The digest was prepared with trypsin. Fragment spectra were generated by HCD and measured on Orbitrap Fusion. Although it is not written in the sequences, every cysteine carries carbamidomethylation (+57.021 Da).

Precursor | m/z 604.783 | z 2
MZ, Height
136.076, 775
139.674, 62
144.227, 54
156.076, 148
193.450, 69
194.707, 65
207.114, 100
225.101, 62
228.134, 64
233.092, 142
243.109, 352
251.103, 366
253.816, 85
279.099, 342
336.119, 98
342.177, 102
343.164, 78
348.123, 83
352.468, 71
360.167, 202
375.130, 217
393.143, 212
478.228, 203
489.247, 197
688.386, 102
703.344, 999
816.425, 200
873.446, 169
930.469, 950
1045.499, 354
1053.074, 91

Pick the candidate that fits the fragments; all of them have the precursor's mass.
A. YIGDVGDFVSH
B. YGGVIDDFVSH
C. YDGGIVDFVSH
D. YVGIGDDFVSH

Choice C, YDGGIVDFVSH.

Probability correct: 0.99
Peak identities:
* 136.076 = imm Y
* 156.076 = y1
* 225.101 = y2-H2O
* 228.134 = int GGI
* 243.109 = y2
* 251.103 = a2
* 279.099 = b2
* 336.119 = b3
* 342.177 = y3
* 343.164 = int DGGI
* 375.130 = b4-H2O
* 393.143 = b4
* 489.247 = y4
* 703.344 = y6
* 816.425 = y7
* 873.446 = y8
* 930.469 = y9
* 1045.499 = y10